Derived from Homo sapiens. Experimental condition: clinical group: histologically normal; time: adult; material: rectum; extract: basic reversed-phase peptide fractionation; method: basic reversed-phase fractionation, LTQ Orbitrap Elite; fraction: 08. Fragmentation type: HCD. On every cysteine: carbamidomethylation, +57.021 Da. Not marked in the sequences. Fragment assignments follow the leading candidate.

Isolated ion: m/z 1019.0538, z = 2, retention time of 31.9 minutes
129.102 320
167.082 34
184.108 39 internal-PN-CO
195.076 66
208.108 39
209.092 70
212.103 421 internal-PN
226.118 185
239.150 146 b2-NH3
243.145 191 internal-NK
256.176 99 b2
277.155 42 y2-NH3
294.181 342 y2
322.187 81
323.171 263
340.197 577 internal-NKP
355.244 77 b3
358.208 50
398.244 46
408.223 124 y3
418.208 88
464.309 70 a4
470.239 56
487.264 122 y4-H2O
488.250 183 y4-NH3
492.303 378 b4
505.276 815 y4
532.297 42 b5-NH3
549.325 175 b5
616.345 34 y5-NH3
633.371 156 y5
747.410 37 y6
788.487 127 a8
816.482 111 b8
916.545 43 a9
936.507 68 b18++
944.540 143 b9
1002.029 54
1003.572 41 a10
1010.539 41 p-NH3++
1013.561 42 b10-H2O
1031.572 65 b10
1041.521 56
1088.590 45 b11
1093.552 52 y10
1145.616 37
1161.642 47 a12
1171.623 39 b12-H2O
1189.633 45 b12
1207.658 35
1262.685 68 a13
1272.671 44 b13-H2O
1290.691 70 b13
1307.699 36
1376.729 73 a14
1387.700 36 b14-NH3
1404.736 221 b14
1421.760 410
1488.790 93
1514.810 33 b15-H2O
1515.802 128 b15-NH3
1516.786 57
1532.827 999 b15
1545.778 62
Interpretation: VRVHGPGIQSGTTNKPNKF (0.99)
Modified residues: none
Formula: C89H145N29O26
Calculated mass: 2036.0916 Da
Precursor mass error: +0.7 ppm
Share of listed intensity explained: 76%
Backbone bonds with an ion: 15 of 18
Species: Homo sapiens
Neutral mass: 2036.093 Da
Order not shown by the fragments: V1-R2, P6-I8